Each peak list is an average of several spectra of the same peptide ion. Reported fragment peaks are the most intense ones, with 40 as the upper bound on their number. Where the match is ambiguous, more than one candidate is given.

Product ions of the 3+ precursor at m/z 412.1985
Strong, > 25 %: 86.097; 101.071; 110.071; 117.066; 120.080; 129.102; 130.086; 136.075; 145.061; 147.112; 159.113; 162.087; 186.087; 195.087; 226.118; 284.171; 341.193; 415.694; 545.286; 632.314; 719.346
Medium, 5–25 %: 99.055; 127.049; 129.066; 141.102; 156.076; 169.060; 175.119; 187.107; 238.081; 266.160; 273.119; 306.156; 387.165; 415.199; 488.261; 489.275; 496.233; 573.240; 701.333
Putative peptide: GSVSGQSSGFGHK (99%)
Mods: none
Calculated monoisotopic mass: 1233.5738 Da
Explained intensity: 76%
Protein: Hornerin (HRNR, Q86YZ3)
Residues: 692-704
Protein's organism: Homo sapiens
Peak labels: 101.071 -> imm(Q); 110.071 -> imm(H); 117.066 -> a2; 120.080 -> imm(F); 127.049 -> b2-H2O; 129.102 -> y1-H2O; 130.086 -> y1-NH3; 145.061 -> b2; 147.112 -> y1; 159.113 -> internal SV-CO; 186.087 -> internal GQ; 187.107 -> internal SV; 195.087 -> internal GH; 226.118 -> b3-H2O; 266.160 -> y2-H2O; 273.119 -> internal SGQ; 284.171 -> y2; 341.193 -> y3; 415.199 -> y8-H2O 2+; 415.694 -> y8-NH3 2+; 488.261 -> y4; 496.233 -> y10 2+; 545.286 -> y5; 632.314 -> y6; 701.333 -> y7-H2O; 719.346 -> y7

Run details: The biological source of the sample is Homo sapiens. These are HCD spectra.